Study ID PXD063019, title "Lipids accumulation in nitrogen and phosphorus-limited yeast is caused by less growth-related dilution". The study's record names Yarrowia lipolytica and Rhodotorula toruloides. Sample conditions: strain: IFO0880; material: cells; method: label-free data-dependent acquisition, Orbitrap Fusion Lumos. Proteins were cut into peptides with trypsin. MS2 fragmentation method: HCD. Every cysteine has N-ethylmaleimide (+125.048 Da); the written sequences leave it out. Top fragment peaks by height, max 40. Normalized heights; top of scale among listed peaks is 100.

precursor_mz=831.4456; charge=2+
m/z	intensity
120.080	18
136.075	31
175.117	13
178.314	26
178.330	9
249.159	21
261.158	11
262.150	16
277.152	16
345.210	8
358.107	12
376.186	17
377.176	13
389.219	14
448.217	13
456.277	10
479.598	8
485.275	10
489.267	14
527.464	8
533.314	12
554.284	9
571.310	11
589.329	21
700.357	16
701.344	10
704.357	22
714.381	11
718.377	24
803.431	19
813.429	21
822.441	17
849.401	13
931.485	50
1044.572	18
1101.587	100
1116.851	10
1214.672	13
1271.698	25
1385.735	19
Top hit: YLNGLGIQVDVLDSR, 99%
PTMs: none
Formula: C73H120N20O24
Theoretical neutral mass: 1660.8784 Da
Precursor mass error: -1.1 ppm
Share of listed intensity explained: 62%
Bond coverage: 12 of 14
Precursor neutral mass: 1660.877 Da
Annotated peaks:
136.075,Imm-Y
175.117,y1
249.159,a2
262.150,y2
277.152,b2
377.176,y3
448.217,b4
571.310,y5-H2O
589.329,y5
704.357,y6
714.381,b7-NH3
803.431,y7
822.441,precursor-H2O^2
931.485,y8
1044.572,y9
1101.587,y10
1214.672,y11
1271.698,y12
1385.735,y13